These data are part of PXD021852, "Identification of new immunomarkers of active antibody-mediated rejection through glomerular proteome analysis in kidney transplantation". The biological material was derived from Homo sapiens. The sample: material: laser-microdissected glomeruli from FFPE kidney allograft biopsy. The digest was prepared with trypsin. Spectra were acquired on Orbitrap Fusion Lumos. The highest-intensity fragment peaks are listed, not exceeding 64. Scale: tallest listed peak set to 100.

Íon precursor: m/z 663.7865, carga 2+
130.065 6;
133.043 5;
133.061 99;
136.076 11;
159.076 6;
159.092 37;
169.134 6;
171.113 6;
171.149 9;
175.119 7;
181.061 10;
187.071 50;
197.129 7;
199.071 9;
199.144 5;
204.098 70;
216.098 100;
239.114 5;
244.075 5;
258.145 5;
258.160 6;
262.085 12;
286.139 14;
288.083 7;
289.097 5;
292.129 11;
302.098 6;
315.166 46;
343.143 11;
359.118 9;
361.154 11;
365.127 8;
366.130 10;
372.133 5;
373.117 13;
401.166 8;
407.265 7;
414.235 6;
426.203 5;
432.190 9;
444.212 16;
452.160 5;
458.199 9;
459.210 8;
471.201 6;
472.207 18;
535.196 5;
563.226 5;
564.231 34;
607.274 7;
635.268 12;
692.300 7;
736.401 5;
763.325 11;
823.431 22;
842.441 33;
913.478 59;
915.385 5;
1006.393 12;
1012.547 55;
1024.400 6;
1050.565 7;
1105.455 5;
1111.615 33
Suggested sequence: ADDGLYQC[Carbamidomethyl]TVAN
Assignment confidence: firm
Theoretical neutral mass: 1325.5558 Da | Precursor error: +2.0 ppm | Backbone bonds with an ion: 9 of 11 | Species: Homo sapiens | Neutral mass: 1325.558 Da
Ion assignments:
130.065 6 unknown;
133.043 5 Imm-C(cam);
133.061 99 y1;
136.076 11 Imm-Y;
159.076 6 a2;
159.092 37 unknown;
169.134 6 unknown;
171.113 6 unknown;
171.149 9 unknown;
175.119 7 unknown;
181.061 10 unknown;
187.071 50 b2;
197.129 7 unknown;
199.071 9 unknown;
199.144 5 unknown;
204.098 70 y2;
216.098 100 unknown;
239.114 5 unknown;
244.075 5 unknown;
258.145 5 unknown;
258.160 6 unknown;
262.085 12 unknown;
286.139 14 y3-NH3;
288.083 7 internal-DDG;
289.097 5 unknown;
292.129 11 unknown;
302.098 6 b3;
315.166 46 unknown;
343.143 11 internal-C[Carbamidomethyl]TV-H2O;
359.118 9 b4;
361.154 11 internal-C[Carbamidomethyl]TV;
365.127 8 unknown;
366.130 10 unknown;
372.133 5 unknown;
373.117 13 unknown;
401.166 8 internal-DDGL;
407.265 7 unknown;
414.235 6 unknown;
426.203 5 unknown;
432.190 9 internal-C[Carbamidomethyl]TVA;
444.212 16 unknown;
452.160 5 internal-YQC[Carbamidomethyl];
458.199 9 unknown;
459.210 8 unknown;
471.201 6 unknown;
472.207 18 b5;
535.196 5 unknown;
563.226 5 unknown;
564.231 34 unknown;
607.274 7 a6;
635.268 12 b6;
692.300 7 y6;
736.401 5 unknown;
763.325 11 b7;
823.431 22 unknown;
842.441 33 unknown;
913.478 59 unknown;
915.385 5 unknown;
1006.393 12 b9-H2O;
1012.547 55 unknown;
1024.400 6 b9;
1050.565 7 unknown;
1105.455 5 b10-H2O;
1111.615 33 unknown